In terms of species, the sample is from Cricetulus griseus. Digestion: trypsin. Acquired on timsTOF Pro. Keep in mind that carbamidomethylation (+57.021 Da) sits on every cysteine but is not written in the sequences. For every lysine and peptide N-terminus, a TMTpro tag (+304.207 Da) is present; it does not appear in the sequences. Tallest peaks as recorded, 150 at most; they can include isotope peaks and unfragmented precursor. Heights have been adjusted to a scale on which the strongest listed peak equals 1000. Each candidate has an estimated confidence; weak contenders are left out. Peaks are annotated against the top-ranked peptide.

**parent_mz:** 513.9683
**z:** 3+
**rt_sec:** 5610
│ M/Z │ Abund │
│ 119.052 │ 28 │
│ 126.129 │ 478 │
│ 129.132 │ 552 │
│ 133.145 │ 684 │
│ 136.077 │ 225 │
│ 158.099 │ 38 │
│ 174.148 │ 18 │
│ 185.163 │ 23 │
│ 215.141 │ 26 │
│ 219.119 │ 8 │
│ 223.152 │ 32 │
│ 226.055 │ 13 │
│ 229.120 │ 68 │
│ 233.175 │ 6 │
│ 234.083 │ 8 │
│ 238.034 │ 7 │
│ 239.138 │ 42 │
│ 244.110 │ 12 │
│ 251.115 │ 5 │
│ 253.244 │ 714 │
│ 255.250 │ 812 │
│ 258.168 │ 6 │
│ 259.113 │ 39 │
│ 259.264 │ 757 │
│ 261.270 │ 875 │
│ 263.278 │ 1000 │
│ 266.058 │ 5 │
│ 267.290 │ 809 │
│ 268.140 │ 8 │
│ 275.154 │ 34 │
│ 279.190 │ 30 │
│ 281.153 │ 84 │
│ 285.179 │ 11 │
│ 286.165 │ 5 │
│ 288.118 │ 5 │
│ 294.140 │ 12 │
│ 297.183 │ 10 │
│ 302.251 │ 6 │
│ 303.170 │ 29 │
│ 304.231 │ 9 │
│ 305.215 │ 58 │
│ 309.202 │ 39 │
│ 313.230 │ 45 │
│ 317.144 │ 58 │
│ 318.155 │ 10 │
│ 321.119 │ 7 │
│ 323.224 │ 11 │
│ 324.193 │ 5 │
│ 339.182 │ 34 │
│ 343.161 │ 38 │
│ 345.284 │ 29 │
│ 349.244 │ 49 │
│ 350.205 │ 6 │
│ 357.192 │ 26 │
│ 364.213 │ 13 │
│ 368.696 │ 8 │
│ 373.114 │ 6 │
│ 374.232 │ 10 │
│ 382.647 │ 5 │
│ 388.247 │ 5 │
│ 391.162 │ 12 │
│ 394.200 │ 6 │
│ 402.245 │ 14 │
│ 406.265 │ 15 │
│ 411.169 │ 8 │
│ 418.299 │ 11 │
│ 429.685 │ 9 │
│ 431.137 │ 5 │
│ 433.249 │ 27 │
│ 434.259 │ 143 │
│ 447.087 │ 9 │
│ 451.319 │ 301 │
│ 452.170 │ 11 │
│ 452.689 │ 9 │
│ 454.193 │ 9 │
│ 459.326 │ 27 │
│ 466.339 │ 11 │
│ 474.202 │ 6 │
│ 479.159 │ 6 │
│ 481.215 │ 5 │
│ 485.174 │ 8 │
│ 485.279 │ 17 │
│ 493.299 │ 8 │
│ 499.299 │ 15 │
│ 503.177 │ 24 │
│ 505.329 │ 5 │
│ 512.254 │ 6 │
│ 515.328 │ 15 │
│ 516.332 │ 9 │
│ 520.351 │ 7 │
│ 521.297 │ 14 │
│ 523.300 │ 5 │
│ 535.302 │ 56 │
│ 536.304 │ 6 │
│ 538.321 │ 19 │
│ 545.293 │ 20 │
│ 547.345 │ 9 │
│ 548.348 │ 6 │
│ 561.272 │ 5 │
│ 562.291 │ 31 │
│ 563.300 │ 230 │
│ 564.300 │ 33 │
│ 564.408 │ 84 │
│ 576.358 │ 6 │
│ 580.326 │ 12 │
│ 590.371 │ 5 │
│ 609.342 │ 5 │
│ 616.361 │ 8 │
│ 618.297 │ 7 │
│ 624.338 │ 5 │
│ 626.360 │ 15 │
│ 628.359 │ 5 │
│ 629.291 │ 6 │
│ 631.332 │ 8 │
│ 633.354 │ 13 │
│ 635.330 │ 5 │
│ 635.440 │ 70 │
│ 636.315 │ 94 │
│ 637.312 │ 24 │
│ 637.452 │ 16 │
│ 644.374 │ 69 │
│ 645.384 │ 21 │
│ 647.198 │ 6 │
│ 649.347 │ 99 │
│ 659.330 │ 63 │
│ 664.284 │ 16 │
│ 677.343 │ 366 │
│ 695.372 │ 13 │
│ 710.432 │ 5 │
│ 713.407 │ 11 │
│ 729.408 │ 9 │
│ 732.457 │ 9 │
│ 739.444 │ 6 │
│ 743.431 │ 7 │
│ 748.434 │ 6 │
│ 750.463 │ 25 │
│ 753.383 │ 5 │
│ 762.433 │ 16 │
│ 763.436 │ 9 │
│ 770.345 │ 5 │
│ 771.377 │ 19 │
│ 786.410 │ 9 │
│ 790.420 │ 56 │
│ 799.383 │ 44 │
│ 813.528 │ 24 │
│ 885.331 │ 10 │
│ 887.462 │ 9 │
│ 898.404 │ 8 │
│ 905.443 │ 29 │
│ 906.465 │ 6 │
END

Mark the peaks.
tag reporter (133.145), tag reporter (129.132), tag reporter (126.129), b3 (677.343), y1 (451.319), b2 (563.300), b1 (434.259), a3 (649.347), y2 (564.408), y3 (635.440), b3-H2O (659.330), tag ion (305.215), a2 (535.302), b4 (790.420), b2 M+1 (564.300), b5 (905.443), y4 (750.463), b2-H2O (545.293), a4 (762.433), a1 (406.265), a4 M+1 (763.436), y4-H2O (732.457), a2 M+1 (536.304)

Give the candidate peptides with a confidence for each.
EENLDALK [confident]
Likely interfering peptide: SEDYVELVQR (3+, m/z 514.61): y3 (402.245), y4 (515.328), b3 (636.315), y5 (644.374), b4 (799.383)